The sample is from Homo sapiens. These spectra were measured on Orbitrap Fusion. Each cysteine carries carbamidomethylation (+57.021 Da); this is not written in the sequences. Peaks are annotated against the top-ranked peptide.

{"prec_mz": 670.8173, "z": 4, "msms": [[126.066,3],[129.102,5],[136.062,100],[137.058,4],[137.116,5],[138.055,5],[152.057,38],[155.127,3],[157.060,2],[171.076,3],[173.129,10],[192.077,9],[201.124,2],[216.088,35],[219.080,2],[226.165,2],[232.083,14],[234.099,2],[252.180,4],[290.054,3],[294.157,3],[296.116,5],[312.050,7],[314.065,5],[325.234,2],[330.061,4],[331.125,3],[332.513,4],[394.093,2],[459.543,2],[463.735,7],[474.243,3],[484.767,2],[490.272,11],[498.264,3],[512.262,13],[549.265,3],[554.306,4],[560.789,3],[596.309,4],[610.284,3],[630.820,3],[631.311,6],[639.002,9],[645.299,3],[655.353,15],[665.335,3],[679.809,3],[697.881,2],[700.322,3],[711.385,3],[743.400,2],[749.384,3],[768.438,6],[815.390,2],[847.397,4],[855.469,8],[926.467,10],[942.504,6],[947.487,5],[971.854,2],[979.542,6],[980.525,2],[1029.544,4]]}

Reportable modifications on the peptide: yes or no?
Yep: phosphorylation on S10 and a heavy SILAC label on K27.

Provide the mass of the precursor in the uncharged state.
2679.240 Da; that is (m/z − 1.00728) times 4.

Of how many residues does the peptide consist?
27 amino acid residues.

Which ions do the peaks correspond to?
* 155.127 = y1
* 226.165 = y2
* 325.234 = y3
* 554.306 = y5
* 655.353 = y6
* 768.438 = y7
* 855.469 = y8
* 942.504 = y9
* 1029.544 = y10
* 294.157 = b3
* 743.400 = b7
* 645.299 = b13²⁺
* 459.543 = b14³⁺
* 137.116 = y1-H2O
* 926.467 = b10-H3PO4
* 463.735 = b10-H3PO4²⁺
* 512.262 = b11-H3PO4²⁺
* 560.789 = b12-H3PO4²⁺
* 596.309 = b13-H3PO4²⁺
* 679.809 = b14-H2O²⁺
* 129.102 = a2
* 331.125 = int(TND)

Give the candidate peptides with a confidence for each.
GVHIHQAGGS[Phospho]PPASSTSSSSLTNDVAK[Label:13C(6)15N(2)] (prob. 0.99)